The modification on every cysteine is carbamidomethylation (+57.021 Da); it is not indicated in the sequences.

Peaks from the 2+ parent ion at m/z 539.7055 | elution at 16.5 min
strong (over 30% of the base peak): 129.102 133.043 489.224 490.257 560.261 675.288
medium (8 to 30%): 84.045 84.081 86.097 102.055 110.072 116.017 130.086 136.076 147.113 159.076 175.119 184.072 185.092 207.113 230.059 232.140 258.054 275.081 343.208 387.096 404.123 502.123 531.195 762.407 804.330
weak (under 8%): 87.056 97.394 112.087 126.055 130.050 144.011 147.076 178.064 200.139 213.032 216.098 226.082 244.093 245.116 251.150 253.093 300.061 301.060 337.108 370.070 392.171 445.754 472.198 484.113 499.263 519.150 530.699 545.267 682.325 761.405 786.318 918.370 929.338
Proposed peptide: CNEDAPCGR
Probability: 0.99
PTMs: only the fixed ones | Chemical formula: C39H63N15O17S2 | Error: -0.3 ppm | Cleavages seen: 8 of 8 | Species: Porites lobata | Observed mass: 1077.396 Da | Order taken from the database: none
Annotated peaks: 489.224: y4; 133.043: a1; 560.261: y5; 675.288: y6; 275.081: b2; 804.330: y7; 175.119: y1; 258.054: b2-NH3; 232.140: y2; 404.123: b3; 102.055: Imm-E; 502.123: b4-NH3; 84.045: Imm-E-H2O; 531.195: p-NH3++; 387.096: b3-NH3; 392.171: y3; 245.116: y4++; 472.198: y4-NH3; 112.087: Imm-R-NH3; 519.150: b4; 87.056: Imm-N; 530.699: p-H2O++; 786.318: y7-H2O; 244.093: int(NE); 918.370: y8; 226.082: int(NE-H2O); 216.098: int(NE-CO)

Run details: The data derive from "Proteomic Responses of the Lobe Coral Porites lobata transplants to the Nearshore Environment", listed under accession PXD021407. Sample: Porites lobata. Coral host S9 fraction in 6 M urea, centrifuged to remove zooxanthellae; reduced, alkylated, trypsin-digested; nanoLC C18 (5-35% acetonitrile, 90 min) on Q Exactive, top-20 DDA, triplicate injections, QC every 5th injection. Experimental condition: material: coral fragment; extract: host S9 post-mitochondrial protein fraction, tryptic digest. Protein cleavage by trypsin. Recorded with HCD fragmentation (instrument: Q Exactive).